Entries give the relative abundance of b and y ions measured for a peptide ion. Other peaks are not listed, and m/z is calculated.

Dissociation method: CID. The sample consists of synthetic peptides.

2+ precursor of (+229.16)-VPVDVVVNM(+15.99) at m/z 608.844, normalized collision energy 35
280.096 30 y2
329.239 4 b1
379.165 24 y3
478.233 9 y4
525.360 10 b3
577.301 100 y5
640.387 2 b4
692.328 1 y6
739.455 17 b5
838.524 58 b6
888.450 5 y8
937.592 70 b7
1051.635 13 b8

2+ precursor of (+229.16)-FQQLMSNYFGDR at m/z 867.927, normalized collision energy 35
347.167 6 y3
377.239 20 b1
429.691 4 y7^2
494.236 10 y4
495.211 2 y8^2
505.297 26 b2
551.753 2 y9^2
615.782 16 y10^2
633.356 44 b3
657.299 22 y5
679.812 18 y11^2
746.440 66 b4
771.342 18 y6
858.374 100 y7
877.480 24 b5
964.512 22 b6
989.415 34 y8
1078.555 26 b7
1102.499 32 y9
1230.557 22 y10
1241.619 24 b8
1358.616 28 y11
1388.687 14 b9
1445.708 6 b10
1560.735 54 b11

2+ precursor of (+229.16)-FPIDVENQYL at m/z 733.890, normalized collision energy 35
295.165 27 y2
377.239 33 b1
537.267 13 y4
587.375 100 b3
666.309 27 y5
702.402 33 b4
801.471 47 b5
880.405 20 y7
930.513 40 b6
1044.556 13 b7
1090.542 33 y9
1172.615 67 b8

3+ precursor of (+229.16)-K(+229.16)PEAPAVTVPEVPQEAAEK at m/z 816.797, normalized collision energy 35
342.744 1 b2^2
407.265 9 b3^2
418.230 2 y4
442.784 7 b4^2
491.310 2 b5^2
526.829 18 b6^2
547.272 1 y5
549.277 17 y10^2
576.363 22 b7^2
587.428 8 b1
598.812 2 y11^2
626.887 47 b8^2
675.331 5 y6
676.421 98 b9^2
724.948 7 b10^2
734.388 3 y14^2
772.384 23 y7
782.914 2 y15^2
789.469 18 b11^2
839.003 15 b12^2
871.452 7 y8
884.561 4 b4
887.529 3 b13^2
931.481 2 y18^2
951.559 3 b14^2
981.613 1 b5
1000.495 3 y9
1016.080 4 b15^2
1051.599 3 b16^2
1052.651 2 b6
1087.117 2 b17^2
1097.547 100 y10
1151.719 8 b7
1196.616 4 y11
1252.767 3 b8
1297.663 6 y12
1351.835 12 b9
1676.999 1 b12

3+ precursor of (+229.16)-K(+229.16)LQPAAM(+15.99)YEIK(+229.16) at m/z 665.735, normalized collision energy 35
350.760 10 b2^2
376.276 40 y1
414.789 100 b3^2
489.360 40 y2
498.834 50 b5^2
500.273 20 y6^2
534.352 60 b6^2
535.791 20 y7^2
584.318 20 y8^2
607.870 40 b7^2
618.402 40 y3
689.402 20 b8^2
753.923 30 b9^2
781.466 40 y4
810.465 30 b10^2
828.571 40 b3
928.501 10 y5
1167.628 20 y8

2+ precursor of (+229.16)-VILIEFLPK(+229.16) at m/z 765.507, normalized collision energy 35
329.239 30 b1
376.276 36 y1
442.323 41 b2
473.328 100 y2
488.307 2 y6^2
544.849 3 y7^2
555.407 71 b3
586.413 81 y3
601.392 12 y8^2
668.491 52 b4
733.481 53 y4
797.533 30 b5
862.524 55 y5
944.602 51 b6
975.608 48 y6
1057.686 41 b7
1088.692 24 y7
1154.739 5 b8
1201.776 24 y8

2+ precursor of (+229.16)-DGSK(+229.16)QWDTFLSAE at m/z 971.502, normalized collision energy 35
345.197 7 b1
489.251 1 b3
580.827 7 b6^2
638.340 100 b7^2
667.330 7 y6
688.864 16 b8^2
762.398 52 b9^2
799.407 2 y12^2
818.940 93 b10^2
846.509 4 b4
862.456 50 b11^2
897.975 27 b12^2
974.567 1 b5
1160.646 4 b6
1275.673 12 b7
1376.721 2 b8
1523.789 2 b9
1597.806 8 y12